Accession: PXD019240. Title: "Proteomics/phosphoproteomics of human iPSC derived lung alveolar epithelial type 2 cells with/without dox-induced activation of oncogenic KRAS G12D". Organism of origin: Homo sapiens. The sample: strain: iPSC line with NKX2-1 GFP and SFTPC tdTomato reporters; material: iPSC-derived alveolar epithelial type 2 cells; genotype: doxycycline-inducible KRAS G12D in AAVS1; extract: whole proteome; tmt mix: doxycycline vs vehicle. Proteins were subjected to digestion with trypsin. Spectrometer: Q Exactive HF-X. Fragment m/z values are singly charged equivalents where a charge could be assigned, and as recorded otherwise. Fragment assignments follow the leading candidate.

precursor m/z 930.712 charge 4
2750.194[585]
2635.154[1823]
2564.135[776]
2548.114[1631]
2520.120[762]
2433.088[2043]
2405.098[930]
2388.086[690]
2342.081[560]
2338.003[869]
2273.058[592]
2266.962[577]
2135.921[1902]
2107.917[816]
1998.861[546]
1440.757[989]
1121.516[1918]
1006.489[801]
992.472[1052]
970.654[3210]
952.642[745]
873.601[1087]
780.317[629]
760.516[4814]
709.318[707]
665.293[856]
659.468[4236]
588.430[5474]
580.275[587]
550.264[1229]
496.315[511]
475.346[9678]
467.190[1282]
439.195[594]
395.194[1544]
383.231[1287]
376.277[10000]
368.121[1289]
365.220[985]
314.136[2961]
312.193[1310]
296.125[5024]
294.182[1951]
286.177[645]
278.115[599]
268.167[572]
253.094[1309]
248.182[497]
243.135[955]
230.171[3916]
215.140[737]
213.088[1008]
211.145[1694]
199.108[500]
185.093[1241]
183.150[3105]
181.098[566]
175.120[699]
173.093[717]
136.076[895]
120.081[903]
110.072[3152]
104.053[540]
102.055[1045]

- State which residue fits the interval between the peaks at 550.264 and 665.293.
  Difference 115.029, in line with aspartate (D) (residue mass 115.027).

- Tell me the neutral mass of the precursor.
  Evaluating 4 × (m/z − 1.00728) gives 3718.819 Da.

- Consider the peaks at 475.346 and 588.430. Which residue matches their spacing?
  The spacing of 113.084 matches leucine or isoleucine (L/I), whose residue mass is 113.084.

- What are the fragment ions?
  376.277: y1
475.346: y2
588.430: y3
296.125: b3-H2O
760.516: y5
659.468: y4
230.171: cleaved tag
970.654: y7
110.072: imm(H)
183.150: internal PL-CO
314.136: b3
294.182: internal PLT-H2O
1121.516: b10
211.145: internal PL
2548.114: b21
395.194: b4-H2O
312.193: internal PLT
253.094: internal HD
368.121: internal HDD
383.231: internal APLT
467.190: internal VHDD
185.093: a2
550.264: b5
873.601: y6
992.472: b9
102.055: imm(E)
213.088: b2
243.135: internal LE
665.293: b6
2520.120: a21
952.642: y7-H2O
215.140: internal LT
173.093: internal TA
2388.086: b20
286.177: internal LTA
780.317: b7
2750.194: b23
268.167: internal LTA-H2O
181.098: internal PT-H2O
104.053: imm(M)
496.315: internal PLTAL
199.108: internal PT

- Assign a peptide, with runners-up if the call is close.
  DPTVHDDVLELEMDELNRHEC(+57.02)MAPLTALVK(+229.16)
Match probability: 99%

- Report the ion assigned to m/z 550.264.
  At m/z 550.264: b5, corresponding to the first 5 residues (DPTVH), charge 1+.

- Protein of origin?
  DNA-dependent protein kinase catalytic subunit (PRKDC, P78527), residues 2073 to 2102.

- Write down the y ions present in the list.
  y1, y2, y3, y4, y5, y6 and y7.

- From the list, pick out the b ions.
  b2, b3, b5, b6, b7, b9, b10, b20, b21 and b23.